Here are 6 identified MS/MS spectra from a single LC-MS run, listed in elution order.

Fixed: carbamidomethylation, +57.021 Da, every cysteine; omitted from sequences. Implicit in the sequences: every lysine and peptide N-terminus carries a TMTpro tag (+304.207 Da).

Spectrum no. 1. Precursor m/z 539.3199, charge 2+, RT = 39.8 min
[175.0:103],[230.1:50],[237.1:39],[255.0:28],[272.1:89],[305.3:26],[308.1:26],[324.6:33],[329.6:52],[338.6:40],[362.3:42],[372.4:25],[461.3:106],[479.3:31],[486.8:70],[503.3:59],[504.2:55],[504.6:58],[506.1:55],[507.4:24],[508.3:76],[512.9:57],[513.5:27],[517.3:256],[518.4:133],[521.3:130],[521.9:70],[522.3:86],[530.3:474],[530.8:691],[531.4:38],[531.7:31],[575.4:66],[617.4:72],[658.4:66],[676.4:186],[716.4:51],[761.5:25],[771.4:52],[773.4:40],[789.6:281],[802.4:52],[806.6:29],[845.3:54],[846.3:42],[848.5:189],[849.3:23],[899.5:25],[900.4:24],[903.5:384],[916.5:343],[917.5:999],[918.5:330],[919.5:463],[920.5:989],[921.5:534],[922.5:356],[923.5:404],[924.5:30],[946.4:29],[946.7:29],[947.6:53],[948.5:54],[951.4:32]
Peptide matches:
  GVNTINR [99%]
Modified residues: only the fixed ones
Backbone bonds with an ion: 6 of 6
Peak identities:
530.8 → prec-H2O^2
903.5 → b(6)
789.6 → b(5)
676.4 → b(4)
461.3 → b(2)
175.0 → y(1)
272.1 → y(2)-NH3
617.4 → y(5)
658.4 → b(4)-H2O
575.4 → b(3)
503.3 → y(4)
771.4 → b(5)-H2O
716.4 → y(6)
362.3 → b(1)
761.5 → a(5)

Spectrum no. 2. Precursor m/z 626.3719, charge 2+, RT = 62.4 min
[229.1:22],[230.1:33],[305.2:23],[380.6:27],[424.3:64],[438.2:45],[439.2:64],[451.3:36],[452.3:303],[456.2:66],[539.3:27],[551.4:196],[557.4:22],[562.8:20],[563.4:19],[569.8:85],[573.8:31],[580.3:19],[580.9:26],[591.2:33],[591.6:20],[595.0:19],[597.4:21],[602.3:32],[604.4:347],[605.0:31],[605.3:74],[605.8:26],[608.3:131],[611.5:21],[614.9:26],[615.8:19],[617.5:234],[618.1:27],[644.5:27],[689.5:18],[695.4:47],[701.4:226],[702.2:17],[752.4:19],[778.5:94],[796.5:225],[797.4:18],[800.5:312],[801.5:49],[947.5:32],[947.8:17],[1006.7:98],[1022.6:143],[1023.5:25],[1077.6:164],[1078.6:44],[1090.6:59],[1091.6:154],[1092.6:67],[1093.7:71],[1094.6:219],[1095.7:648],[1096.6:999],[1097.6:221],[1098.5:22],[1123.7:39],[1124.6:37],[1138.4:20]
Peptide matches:
  FVGSTPIAR [99%]
Modified residues: only the fixed ones
Backbone bonds with an ion: 7 of 8
Peak identities:
800.5 → y(8)
452.3 → b(1)
617.5 → prec-H2O^2
701.4 → y(7)
796.5 → b(5)
551.4 → b(2)
1077.6 → b(8)
608.3 → b(3)
1006.7 → b(7)
778.5 → b(5)-H2O
456.2 → y(4)
424.3 → a(1)
439.2 → y(4)-NH3
801.5 → y(8)+i
695.4 → b(4)
1078.6 → b(8)+i
644.5 → y(6)
539.3 → y(5)-H2O
557.4 → y(5)
797.4 → b(5)+i
702.2 → y(7)+i

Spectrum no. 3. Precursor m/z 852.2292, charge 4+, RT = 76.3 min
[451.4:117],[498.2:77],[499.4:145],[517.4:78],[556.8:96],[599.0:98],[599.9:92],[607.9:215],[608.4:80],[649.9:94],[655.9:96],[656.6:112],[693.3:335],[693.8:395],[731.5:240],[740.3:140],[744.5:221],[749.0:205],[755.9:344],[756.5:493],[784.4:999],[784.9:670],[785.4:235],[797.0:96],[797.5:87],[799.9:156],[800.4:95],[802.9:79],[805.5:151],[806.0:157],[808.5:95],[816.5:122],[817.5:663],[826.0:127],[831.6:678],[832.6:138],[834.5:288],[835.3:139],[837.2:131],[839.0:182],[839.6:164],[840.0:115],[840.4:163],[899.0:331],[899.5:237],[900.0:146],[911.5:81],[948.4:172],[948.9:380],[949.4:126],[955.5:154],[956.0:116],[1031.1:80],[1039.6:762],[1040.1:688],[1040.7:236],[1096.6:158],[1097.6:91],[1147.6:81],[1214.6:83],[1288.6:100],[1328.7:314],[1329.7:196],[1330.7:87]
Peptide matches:
  LVQVSPANTNPALTQGPDWN(+0.98)GGKK [99%]
Modified residues: deamidation on N20
Backbone bonds with an ion: 11 of 23
Peak identities:
784.4 → y(9)^2
1039.6 → y(14)^2
831.6 → b(5)
693.8 → y(14)^3
948.9 → b(16)^2
755.9 → y(8)^2
899.0 → y(11)^2
1328.7 → b(10)
744.5 → b(4)
749.0 → b(12)^2
1329.7 → b(10)+i
1096.6 → y(15)^2 or b(8)-NH3
806.0 → b(13)^2
955.5 → y(12)^2
499.4 → b(2)-H2O or y(4)^2
832.6 → b(5)+i
451.4 → y(1)
1288.6 → y(19)^2
649.9 → y(6)^2
1214.6 → b(9)
1147.6 → b(19)^2 or y(16)^2
517.4 → b(2)

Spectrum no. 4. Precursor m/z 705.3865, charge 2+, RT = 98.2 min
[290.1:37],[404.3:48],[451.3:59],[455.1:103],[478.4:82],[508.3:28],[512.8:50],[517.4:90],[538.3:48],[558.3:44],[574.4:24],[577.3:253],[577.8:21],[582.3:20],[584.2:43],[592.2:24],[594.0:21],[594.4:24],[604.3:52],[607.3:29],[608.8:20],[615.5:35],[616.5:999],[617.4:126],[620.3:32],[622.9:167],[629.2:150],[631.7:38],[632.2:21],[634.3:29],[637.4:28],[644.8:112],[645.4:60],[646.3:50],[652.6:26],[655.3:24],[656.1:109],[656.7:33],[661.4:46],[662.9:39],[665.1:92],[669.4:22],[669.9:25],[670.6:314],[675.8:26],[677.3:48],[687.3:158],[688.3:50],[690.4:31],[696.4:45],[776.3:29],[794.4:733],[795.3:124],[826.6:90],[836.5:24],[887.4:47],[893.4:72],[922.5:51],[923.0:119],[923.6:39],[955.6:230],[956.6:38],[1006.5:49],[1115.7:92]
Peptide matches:
  VIVPLECEF [99%]
Modified residues: only the fixed ones
Backbone bonds with an ion: 6 of 8
Peak identities:
616.5 → b(3)
794.4 → y(6)
955.6 → b(6)
617.4 → b(3)+i
795.3 → y(6)+i
455.1 → y(3)
1115.7 → b(7)
826.6 → b(5)
517.4 → b(2)
893.4 → y(7)
1006.5 → y(8)
404.3 → b(1)
584.2 → y(4)
956.6 → b(6)+i
776.3 → y(6)-H2O

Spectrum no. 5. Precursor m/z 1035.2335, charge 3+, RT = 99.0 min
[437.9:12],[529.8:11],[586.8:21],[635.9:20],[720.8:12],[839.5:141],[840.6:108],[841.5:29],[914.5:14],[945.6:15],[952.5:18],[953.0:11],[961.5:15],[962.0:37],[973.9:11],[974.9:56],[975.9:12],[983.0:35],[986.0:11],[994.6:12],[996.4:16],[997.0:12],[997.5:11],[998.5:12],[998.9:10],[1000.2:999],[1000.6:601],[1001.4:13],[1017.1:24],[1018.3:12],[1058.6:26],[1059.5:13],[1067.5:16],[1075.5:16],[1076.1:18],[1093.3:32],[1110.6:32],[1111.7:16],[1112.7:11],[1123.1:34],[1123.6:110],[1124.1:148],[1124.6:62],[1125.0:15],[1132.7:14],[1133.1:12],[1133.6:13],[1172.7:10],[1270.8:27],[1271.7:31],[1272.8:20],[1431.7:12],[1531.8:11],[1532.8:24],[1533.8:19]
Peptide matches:
  AAIDGAAAILVCTPEYAGTLPGSFK with an M+2 precursor [90%]
Modified residues: only the fixed ones
Backbone bonds with an ion: 6 of 24
Peak identities:
1124.1 → b(20)-NH3^2
839.5 → y(5)
1123.1 → b(20)-H2O^2
1110.6 → y(8)
1271.7 → y(22)^2
1270.8 → b(11)
1058.6 → b(9)
1111.7 → y(8)+i
1059.5 → b(9)+i
1531.8 → b(13)

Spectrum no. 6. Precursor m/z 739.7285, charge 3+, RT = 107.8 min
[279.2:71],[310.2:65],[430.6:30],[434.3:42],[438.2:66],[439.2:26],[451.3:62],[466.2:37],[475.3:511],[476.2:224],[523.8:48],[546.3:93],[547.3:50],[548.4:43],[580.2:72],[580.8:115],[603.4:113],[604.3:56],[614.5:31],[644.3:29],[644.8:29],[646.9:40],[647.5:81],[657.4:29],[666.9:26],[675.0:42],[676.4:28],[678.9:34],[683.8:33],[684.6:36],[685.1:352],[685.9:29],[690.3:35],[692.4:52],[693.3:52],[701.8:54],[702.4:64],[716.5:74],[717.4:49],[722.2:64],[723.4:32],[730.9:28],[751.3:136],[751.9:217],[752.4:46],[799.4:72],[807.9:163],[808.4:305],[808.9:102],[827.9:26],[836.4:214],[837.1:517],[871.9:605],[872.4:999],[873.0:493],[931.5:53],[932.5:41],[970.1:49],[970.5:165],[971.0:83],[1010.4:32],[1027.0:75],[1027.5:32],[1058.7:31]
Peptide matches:
  EGGSGPAADLQDVLGAPVLF [90%]
Modified residues: only the fixed ones
Backbone bonds with an ion: 10 of 19
Peak identities:
872.4 → b(16)^2
475.3 → y(4)
808.4 → b(14)^2
476.2 → y(4)+i
836.4 → b(15)^2
751.3 → b(13)^2
603.4 → y(6)
546.3 → y(5)
716.5 → y(7)
279.2 → y(2)
604.3 → y(6)+i
701.8 → b(12)^2
931.5 → b(8)
692.4 → b(5)
970.1 → b(18)^2
434.3 → b(1)
1058.7 → y(10)

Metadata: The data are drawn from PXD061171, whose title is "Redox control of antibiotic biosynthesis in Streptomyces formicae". The biological material was derived from Streptomyces formicae. Biomass from SFM agar (5 days, cellophane) lysed in SDS, chloroform/methanol precipitation, trypsin digestion in SDC, TMT16plex labelling, pooled, high-pH reversed-phase fractionation, LC-MS/MS on Orbitrap Eclipse. Experimental condition: material: whole-cell biomass; medium: SFM agar; time: 5 days growth. The sample was digested using trypsin. Fragment spectra were generated by CID and measured on Orbitrap Eclipse. Expect fragment mass errors of up to 0.5 m/z.